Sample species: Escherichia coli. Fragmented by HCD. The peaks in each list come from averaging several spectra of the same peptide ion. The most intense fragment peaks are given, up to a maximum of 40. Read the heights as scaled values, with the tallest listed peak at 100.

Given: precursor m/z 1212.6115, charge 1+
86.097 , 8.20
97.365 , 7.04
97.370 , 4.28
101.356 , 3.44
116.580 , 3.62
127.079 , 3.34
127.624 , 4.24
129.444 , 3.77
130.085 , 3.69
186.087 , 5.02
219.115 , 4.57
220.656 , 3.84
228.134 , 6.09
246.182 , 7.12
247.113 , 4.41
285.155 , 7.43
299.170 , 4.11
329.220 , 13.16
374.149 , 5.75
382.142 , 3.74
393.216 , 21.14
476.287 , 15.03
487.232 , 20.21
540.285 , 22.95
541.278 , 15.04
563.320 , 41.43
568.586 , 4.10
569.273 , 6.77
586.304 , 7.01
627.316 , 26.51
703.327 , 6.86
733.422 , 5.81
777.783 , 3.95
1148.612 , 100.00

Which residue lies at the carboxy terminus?
K = lysine.

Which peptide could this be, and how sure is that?
  GMINAVSFM[Oxidation]VK | 99%

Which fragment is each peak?
86.097  Imm-L/I
246.182  y_2
285.155  internal-NAV
299.170  internal-INA
329.220  y_3-CH4SO
382.142  internal-SFM[Oxidation]
393.216  y_3
476.287  y_4-CH4SO
487.232  b_5
540.285  y_4
563.320  y_5-CH4SO
569.273  b_6-NH3
586.304  b_6
627.316  y_5
733.422  y_7-CH4SO
1148.612  p-CH4SO